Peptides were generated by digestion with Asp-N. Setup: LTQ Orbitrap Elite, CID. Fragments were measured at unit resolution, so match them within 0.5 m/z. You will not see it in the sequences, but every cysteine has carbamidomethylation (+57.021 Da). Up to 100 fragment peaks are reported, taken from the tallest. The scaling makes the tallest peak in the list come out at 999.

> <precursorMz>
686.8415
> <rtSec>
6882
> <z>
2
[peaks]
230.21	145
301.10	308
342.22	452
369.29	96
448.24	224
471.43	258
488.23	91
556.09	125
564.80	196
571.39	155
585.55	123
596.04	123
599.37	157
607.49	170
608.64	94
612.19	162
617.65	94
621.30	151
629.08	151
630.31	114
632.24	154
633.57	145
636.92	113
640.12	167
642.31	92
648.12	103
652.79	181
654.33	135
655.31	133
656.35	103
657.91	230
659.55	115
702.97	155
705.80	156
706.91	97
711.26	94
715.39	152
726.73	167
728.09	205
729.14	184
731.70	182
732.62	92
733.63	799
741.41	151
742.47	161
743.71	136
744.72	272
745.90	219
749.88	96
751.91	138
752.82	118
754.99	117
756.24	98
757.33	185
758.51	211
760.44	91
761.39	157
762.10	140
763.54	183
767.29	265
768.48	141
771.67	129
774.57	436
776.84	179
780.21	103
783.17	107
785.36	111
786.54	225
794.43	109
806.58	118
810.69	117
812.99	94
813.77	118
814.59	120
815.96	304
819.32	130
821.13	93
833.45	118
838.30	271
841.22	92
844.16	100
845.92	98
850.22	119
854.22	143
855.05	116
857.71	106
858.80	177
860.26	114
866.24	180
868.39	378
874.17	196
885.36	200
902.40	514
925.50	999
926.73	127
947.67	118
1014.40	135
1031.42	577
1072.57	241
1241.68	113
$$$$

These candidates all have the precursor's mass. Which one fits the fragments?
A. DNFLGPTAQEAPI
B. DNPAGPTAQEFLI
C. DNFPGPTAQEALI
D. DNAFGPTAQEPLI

Option D.

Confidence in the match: 99%
Matched peaks: b_2+ (230.21); b_3+ (301.10); y_3+ (342.22); b_4+ (448.24); b_5-NH3+ (488.23); y_5+ (599.37); b_8-NH3+ (757.33); y_8+ (868.39); b_9-NH3+ (885.36); b_9+ (902.40); y_9+ (925.50); b_10-NH3+ (1014.40); b_10+ (1031.42); y_10+ (1072.57)